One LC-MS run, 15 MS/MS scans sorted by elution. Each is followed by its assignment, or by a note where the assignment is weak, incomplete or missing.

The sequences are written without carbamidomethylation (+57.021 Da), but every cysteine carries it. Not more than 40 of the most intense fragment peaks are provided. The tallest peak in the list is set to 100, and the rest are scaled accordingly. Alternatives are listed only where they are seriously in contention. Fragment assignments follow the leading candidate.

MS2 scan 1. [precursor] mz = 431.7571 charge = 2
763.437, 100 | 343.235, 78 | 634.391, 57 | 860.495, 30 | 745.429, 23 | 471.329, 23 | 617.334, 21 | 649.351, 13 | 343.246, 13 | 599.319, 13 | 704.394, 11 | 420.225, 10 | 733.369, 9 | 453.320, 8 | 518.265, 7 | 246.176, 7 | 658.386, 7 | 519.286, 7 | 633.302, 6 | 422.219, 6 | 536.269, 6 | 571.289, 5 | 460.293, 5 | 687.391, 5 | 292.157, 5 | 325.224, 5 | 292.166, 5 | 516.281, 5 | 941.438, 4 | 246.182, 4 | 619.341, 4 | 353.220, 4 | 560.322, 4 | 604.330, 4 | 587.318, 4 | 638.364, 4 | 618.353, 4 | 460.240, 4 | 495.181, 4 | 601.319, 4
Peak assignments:
246.182: y2 +VK
343.235: y3 +P
471.329: y4 +K
634.391: y5 +Y
763.437: y6 +E
617.334: b5
325.224: y3-H2O
453.320: y4-H2O
745.429: y6-H2O
599.319: b5-H2O
292.166: int(YK)
518.265: int(EYKP)
Candidate peptides:
- VEYKPVK: 0.95
Modified residues: none
Mass error: +4.2 ppm
Backbone bonds with an ion: 5 of 6

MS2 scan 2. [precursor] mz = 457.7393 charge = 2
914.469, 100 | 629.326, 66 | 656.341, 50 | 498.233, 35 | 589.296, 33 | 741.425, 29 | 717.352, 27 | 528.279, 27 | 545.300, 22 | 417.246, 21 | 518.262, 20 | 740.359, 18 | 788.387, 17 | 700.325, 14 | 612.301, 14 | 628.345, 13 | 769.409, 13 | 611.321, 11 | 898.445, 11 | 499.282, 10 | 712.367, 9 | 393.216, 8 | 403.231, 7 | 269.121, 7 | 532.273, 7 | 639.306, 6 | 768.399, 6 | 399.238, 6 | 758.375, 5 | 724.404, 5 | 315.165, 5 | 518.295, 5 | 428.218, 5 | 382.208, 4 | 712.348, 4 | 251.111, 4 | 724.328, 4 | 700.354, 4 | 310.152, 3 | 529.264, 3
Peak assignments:
417.246: y3 +LER
532.273: y4 +D
629.326: y5 +P
315.165: y5²⁺
393.216: y6²⁺ +R
498.233: b4
611.321: b5 +L
740.359: b6 +E
399.238: y3-H2O
612.301: y5-NH3
768.399: y6-NH3
269.121: b2-NH3
712.367: a6
914.469: precursor
Candidate peptides:
- ERPDLER: 0.98
Modified residues: none
Mass error: +2.5 ppm
Backbone bonds with an ion: 6 of 6

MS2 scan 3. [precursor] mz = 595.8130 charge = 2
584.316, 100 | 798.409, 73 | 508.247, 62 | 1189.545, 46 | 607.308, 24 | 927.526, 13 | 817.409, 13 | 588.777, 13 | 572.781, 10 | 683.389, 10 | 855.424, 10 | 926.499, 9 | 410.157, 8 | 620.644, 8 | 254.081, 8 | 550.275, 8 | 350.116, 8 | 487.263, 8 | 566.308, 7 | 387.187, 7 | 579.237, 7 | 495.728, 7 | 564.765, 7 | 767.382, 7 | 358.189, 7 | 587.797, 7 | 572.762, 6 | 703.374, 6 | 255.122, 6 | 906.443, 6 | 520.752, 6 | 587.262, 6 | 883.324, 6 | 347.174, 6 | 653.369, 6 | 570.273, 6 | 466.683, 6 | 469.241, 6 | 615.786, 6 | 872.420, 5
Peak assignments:
487.263: y4
584.316: y5 +P
683.389: y6 +V
798.409: y7 +D
926.499: y8 +K
508.247: b4
607.308: b5 +V
566.308: y5-H2O
Candidate peptides:
- TYKDVPPNTR: 0.95
Modified residues: none
Mass error: +1.9 ppm
Backbone bonds with an ion: 5 of 9

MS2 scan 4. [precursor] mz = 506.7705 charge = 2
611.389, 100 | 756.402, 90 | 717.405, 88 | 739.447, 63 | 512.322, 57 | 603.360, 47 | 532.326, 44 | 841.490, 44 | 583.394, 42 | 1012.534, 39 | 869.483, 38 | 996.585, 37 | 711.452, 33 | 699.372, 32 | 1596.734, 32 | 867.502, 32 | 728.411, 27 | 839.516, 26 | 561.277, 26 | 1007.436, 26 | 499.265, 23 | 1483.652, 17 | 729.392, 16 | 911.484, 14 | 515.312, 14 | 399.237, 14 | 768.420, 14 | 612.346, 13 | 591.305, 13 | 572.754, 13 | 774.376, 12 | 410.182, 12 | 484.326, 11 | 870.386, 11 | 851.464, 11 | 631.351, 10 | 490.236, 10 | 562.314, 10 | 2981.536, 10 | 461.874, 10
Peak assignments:
532.326: y4
603.360: y5 +A
717.405: y6 +N
911.484: y8 +GH
410.182: b4
1012.534: precursor
Candidate peptides:
- TGHNAPLFR: 0.90
Modified residues: none
Mass error: +1.4 ppm
Backbone bonds with an ion: 4 of 8

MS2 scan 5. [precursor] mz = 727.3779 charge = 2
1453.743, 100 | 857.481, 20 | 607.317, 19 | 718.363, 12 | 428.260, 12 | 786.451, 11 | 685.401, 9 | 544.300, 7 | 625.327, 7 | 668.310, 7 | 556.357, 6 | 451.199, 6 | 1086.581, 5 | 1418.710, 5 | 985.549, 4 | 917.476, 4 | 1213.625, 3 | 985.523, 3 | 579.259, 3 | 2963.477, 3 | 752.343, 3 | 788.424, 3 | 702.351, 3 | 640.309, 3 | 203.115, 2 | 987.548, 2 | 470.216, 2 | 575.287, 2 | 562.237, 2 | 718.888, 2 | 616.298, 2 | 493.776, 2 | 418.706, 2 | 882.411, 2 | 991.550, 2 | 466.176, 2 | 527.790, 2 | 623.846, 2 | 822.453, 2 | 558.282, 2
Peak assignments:
685.401: y6
786.451: y7 +T
857.481: y8 +A
985.549: y9 +Q
1086.581: y10 +T
625.327: y11²⁺ +Y
668.310: b6
640.309: b12²⁺
451.199: b4-H2O
579.259: b5-H2O
718.363: precursor-H2O²⁺
1453.743: precursor
Candidate peptides:
- GFYTQATDKPIGR: 0.99
Modified residues: none
Mass error: +3.5 ppm
Backbone bonds with an ion: 7 of 12

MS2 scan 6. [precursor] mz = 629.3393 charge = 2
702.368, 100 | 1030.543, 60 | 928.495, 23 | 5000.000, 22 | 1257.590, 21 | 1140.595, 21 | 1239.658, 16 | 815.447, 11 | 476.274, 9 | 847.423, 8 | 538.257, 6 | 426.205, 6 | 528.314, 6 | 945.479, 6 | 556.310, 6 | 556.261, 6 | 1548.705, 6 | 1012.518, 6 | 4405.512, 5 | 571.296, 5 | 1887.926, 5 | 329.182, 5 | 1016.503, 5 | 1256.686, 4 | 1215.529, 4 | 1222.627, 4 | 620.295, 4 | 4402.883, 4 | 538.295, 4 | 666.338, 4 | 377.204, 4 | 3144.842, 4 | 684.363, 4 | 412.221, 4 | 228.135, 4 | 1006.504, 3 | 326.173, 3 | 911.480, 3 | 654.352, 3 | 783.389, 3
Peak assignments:
702.368: y6
815.447: y7 +I
1030.543: y9 +TN
228.135: b2 +VQ
329.182: b3 +T
556.310: b5 +NI
684.363: y6-H2O
911.480: y8-H2O
1140.595: y10-H2O
571.296: y10-NH3²⁺
538.295: b5-H2O
528.314: a5
326.173: int(VEP)
Candidate peptides:
- VQTNITEVEPK: 0.90
Modified residues: none
Mass error: +2.2 ppm
Backbone bonds with an ion: 4 of 10

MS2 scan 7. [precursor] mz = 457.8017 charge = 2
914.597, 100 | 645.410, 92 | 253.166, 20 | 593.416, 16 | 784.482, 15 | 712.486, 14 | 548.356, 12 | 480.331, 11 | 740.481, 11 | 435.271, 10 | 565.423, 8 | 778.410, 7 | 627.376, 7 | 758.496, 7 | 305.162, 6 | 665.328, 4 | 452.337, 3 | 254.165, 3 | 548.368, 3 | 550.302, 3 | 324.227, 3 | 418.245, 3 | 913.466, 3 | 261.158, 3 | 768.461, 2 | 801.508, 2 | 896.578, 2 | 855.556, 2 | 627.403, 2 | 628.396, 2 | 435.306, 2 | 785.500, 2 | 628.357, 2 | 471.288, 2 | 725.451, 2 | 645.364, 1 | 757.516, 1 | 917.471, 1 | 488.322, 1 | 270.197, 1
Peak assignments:
435.271: y3 +LFR
548.356: y4 +I
645.410: y5 +P
801.508: y6 +R
270.197: b2 +LR
480.331: b4 +PI
593.416: b5 +L
740.481: b6 +F
305.162: y2-NH3
418.245: y3-NH3
784.482: y6-NH3
253.166: b2-NH3
452.337: a4
565.423: a5
712.486: a6
914.597: precursor
261.158: int(LF)
324.227: int(PIL)
Candidate peptides:
- LRPILFR: 0.98
Modified residues: none
Mass error: +2.9 ppm
Backbone bonds with an ion: 6 of 6

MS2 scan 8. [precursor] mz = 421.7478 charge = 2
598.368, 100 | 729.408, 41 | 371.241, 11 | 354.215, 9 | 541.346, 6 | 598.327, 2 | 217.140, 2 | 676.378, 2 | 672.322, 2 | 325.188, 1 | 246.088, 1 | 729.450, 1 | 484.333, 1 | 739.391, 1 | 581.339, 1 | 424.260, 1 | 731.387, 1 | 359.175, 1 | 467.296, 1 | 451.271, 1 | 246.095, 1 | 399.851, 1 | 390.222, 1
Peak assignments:
371.241: y3 +PVR
541.346: y5 +GL
598.368: y6 +G
729.408: y7 +M
359.175: b4
354.215: y3-NH3
467.296: y4-NH3
581.339: y6-NH3
217.140: a2
325.188: int(GGLP)
Candidate peptides:
- LMGGLPVR: 0.95
Modified residues: none
Mass error: -4.0 ppm
Backbone bonds with an ion: 5 of 7

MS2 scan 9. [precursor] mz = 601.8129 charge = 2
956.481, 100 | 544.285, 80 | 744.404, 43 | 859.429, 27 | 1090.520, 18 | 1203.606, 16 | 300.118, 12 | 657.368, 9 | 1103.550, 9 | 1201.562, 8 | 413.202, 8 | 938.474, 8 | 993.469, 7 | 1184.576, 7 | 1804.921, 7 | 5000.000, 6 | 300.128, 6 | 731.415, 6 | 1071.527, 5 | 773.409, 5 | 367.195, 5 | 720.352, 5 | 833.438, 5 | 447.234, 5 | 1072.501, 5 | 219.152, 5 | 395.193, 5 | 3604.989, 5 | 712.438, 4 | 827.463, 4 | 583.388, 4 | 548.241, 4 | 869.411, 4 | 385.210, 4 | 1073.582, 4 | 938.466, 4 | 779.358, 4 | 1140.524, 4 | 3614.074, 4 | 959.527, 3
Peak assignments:
447.234: y4
544.285: y5 +P
657.368: y6 +L
744.404: y7 +S
859.429: y8 +D
956.481: y9 +P
1103.550: y10 +F
938.466: y9-H2O
219.152: a2
300.118: int(PDS)
385.210: int(SLPS)
413.202: int(PDSL)
Candidate peptides:
- VFPDSLPSNAR: 0.99
Modified residues: none
Mass error: +1.8 ppm
Backbone bonds with an ion: 7 of 10

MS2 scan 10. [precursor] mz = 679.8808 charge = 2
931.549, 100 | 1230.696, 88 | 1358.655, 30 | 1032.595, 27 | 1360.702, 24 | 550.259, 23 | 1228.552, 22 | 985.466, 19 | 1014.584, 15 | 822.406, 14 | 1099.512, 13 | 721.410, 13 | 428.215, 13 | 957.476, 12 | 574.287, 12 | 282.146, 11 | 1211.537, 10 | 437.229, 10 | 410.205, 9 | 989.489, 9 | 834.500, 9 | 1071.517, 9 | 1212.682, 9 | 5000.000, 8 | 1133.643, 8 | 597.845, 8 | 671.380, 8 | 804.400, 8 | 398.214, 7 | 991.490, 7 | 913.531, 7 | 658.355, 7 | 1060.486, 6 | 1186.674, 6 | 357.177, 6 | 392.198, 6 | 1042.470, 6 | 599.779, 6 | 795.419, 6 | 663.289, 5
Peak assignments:
721.410: y7
834.500: y8 +L
931.549: y9 +P
1032.595: y10 +T
1133.643: y11 +T
1230.696: y12 +P
428.215: b5
913.531: y9-H2O
1014.584: y10-H2O
1212.682: y12-H2O
410.205: b5-H2O
Candidate peptides:
- GAPTTPLTSIATTK: 0.90
Modified residues: none
Mass error: +1.3 ppm
Backbone bonds with an ion: 6 of 13

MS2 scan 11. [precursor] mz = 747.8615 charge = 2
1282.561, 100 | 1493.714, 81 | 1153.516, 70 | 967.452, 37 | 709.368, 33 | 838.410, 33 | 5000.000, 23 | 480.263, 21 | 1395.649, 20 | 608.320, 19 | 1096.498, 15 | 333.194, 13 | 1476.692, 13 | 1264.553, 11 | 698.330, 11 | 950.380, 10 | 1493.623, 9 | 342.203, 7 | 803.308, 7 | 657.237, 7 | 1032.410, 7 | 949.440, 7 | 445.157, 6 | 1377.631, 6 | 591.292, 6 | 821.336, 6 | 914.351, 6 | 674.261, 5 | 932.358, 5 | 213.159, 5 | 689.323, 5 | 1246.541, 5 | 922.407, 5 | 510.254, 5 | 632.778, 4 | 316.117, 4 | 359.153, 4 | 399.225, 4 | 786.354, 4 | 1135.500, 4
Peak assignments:
333.194: y2 +WK
480.263: y3 +F
608.320: y4 +Q
709.368: y5 +T
838.410: y6 +E
967.452: y7 +E
1096.498: y8 +E
1153.516: y9 +G
1282.561: y10 +E
1395.649: y11 +I
698.330: y11²⁺
213.159: b2 +VI
342.203: b3 +E
399.225: b4 +G
786.354: b7 +EEE
591.292: y4-NH3
949.440: y7-H2O
1135.500: y9-H2O
1264.553: y10-H2O
632.778: y10-H2O²⁺
1377.631: y11-H2O
689.323: y11-H2O²⁺
510.254: b5-H2O
316.117: int(EGE)
445.157: int(EGEE)
Candidate peptides:
- VIEGEEETQFWK: 0.98
Modified residues: none
Mass error: +3.1 ppm
Backbone bonds with an ion: 10 of 11

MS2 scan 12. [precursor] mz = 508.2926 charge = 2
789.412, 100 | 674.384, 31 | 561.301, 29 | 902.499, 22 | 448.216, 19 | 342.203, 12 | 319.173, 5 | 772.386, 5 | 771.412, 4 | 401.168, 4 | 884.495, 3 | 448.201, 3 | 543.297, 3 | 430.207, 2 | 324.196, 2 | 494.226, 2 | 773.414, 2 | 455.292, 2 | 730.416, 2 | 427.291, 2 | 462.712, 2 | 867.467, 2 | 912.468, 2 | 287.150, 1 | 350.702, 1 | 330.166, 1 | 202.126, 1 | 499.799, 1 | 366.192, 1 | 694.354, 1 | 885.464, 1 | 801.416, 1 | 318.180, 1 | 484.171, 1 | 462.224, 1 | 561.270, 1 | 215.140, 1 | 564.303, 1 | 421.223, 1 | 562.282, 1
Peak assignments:
319.173: y3 +SGR
448.216: y4 +E
561.301: y5 +I
674.384: y6 +L
789.412: y7 +D
902.499: y8 +L
342.203: b3 +ILD
455.292: b4 +L
430.207: y4-H2O
772.386: y7-NH3
885.464: y8-NH3
324.196: b3-H2O
427.291: a4
330.166: int(IES)
Candidate peptides:
- ILDLIESGR: 0.98
Modified residues: none
Mass error: -0.3 ppm
Backbone bonds with an ion: 6 of 8

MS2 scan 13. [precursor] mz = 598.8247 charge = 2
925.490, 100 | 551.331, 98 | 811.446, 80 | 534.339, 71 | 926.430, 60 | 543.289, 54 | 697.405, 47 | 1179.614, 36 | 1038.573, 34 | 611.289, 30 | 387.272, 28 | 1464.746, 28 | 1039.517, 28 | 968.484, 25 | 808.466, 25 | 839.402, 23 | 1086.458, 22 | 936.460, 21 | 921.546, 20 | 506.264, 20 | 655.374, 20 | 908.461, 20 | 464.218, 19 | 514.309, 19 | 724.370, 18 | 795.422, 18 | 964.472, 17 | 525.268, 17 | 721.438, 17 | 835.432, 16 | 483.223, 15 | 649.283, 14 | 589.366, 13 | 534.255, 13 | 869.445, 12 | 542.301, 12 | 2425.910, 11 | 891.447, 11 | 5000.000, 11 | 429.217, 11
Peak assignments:
387.272: y3 +LVR
534.339: y4 +F
697.405: y5 +Y
811.446: y6 +N
925.490: y7 +N
1038.573: y8 +I
908.461: y7-NH3
483.223: b5-NH3
Candidate peptides:
- SAINNYFLVR: 0.50
- SALNNYFLVR: 0.50
Leucine and isoleucine cannot be told apart here.

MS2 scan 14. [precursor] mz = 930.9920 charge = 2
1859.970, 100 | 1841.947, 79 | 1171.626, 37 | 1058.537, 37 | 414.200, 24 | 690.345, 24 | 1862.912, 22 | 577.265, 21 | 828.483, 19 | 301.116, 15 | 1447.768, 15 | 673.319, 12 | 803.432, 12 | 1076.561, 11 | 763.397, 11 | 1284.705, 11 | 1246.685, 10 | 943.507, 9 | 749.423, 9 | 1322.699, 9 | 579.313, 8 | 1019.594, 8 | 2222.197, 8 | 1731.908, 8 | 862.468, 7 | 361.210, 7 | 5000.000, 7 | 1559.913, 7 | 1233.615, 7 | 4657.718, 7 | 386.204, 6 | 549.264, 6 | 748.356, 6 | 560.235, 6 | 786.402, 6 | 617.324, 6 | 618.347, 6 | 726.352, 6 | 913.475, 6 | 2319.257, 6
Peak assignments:
361.210: y3 +DVK
618.347: y6 +SAV
828.483: y8 +PL
943.507: y9 +D
1058.537: y10 +D
1171.626: y11 +L
1284.705: y12 +L
1447.768: y13 +Y
301.116: b3 +NAD
414.200: b4 +I
577.265: b5 +Y
690.345: b6 +L
803.432: b7 +L
560.235: b5-NH3
673.319: b6-NH3
786.402: b7-NH3
386.204: a4
549.264: a5
Candidate peptides:
- NADIYLLDDPLSAVDVK: 0.90
Modified residues: none
Mass error: +9.6 ppm
Backbone bonds with an ion: 9 of 16

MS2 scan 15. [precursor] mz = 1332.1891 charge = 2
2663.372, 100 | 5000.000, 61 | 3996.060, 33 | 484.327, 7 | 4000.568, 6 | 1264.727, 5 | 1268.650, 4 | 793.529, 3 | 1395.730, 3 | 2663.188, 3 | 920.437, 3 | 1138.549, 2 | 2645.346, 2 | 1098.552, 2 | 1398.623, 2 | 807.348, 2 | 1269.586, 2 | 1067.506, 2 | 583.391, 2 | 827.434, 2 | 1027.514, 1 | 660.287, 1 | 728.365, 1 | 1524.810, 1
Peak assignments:
1395.730: y12
728.365: b7
1027.514: b10 +IDA
1098.552: b11 +A
1268.650: b13 +GI
2663.372: precursor
Candidate peptides:
- IPEGISMIDAAGIP(+15.99)ETFLTAFQGLR: 0.30

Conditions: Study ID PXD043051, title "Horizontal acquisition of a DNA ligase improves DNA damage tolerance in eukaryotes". Origin (species): Adineta vaga. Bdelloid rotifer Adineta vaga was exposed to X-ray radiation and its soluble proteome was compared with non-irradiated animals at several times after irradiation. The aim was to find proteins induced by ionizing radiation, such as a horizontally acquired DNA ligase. Recorded for this sample: material: whole animal soluble protein extract. Proteins were proteolysed with trypsin. The mass spectrometer used for acquisition was timsTOF Pro.